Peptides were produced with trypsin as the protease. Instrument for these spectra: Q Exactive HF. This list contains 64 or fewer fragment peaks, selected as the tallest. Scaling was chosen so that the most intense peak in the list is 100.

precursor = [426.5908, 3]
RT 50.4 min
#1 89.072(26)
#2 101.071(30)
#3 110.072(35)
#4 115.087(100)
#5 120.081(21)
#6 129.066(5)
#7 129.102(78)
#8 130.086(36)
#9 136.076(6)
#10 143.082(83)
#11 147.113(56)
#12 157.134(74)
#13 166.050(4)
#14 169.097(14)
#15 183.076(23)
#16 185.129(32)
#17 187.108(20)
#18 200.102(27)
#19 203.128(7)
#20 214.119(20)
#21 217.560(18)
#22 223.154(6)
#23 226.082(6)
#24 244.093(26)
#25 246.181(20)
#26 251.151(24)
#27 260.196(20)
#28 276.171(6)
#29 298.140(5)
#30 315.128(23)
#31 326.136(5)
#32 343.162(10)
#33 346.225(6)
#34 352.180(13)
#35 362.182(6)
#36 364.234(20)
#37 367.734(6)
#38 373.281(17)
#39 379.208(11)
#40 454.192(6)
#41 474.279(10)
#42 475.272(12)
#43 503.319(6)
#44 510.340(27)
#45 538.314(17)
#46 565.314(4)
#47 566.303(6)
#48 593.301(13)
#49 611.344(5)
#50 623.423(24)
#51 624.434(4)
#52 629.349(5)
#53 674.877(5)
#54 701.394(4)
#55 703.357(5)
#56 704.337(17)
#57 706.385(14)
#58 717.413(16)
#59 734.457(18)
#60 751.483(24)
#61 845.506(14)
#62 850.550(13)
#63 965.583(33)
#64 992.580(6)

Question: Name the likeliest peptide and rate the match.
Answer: LAQDVQLHLLK, probability 99%

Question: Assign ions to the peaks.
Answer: 129.102 y1-H2O; 157.134 a2; 147.113 y1; 130.086 y1-NH3; 110.072 Imm-H; 965.583 y8; 185.129 b2; 101.071 Imm-Q; 510.340 y4; 751.483 y6; 623.423 y5; 315.128 int(AQD); 364.234 int(LHL); 260.196 y2; 734.457 y6-NH3; 373.281 y3; 538.314 y9-H2O++; 850.550 y7; 379.208 int(QLH); 343.162 int(QDV); 367.734 y6-NH3++

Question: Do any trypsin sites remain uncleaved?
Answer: No missed sites.

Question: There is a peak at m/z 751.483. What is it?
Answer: The peak at m/z 751.483 comes from y6, that is, the last 6 residues (QLHLLK), charge 1+.

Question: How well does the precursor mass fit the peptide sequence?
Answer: By calculation the m/z is 426.5907, which means an error of +0.2 ppm.

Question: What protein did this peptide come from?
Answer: Insulinase family protein (IGS65_007540, A0AAX1K1J2), residues 3 to 13.